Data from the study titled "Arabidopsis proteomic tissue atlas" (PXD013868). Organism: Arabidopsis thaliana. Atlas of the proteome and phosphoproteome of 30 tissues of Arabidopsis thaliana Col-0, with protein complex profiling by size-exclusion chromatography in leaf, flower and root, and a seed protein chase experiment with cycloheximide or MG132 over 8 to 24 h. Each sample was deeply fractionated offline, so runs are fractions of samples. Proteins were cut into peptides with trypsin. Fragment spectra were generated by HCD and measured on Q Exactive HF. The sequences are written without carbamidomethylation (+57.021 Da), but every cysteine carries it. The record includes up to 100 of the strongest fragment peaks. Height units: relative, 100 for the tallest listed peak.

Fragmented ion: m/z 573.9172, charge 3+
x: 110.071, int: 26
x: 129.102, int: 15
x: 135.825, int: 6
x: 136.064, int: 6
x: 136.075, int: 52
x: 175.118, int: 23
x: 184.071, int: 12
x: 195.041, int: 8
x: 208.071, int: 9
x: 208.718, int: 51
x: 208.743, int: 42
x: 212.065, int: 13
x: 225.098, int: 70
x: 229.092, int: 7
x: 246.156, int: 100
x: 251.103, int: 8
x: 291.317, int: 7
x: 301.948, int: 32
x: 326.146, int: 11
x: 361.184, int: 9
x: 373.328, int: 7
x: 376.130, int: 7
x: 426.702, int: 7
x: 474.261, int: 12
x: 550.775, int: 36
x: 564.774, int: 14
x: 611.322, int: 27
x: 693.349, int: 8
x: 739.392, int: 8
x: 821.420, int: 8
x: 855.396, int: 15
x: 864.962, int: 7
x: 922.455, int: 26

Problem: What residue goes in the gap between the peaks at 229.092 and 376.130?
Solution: Between the peaks lies a gap of 147.038, matching methionine (M) with oxidation, for which the residue mass is 147.035.

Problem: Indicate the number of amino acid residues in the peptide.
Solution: Its length is 14 residues.

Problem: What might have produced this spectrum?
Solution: NNM(ox)EDPTYQHIDAR (prob. 99%)

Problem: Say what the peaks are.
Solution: 110.07 is Imm-H | 136.08 is Imm-Y | 175.12 is y1 | 212.07 is b2-NH3 | 229.09 is b2 | 246.16 is y2 | 361.18 is y3 | 376.13 is b3 | 474.26 is y4 | 550.78 is y9(2+) | 611.32 is y5 | 739.39 is y6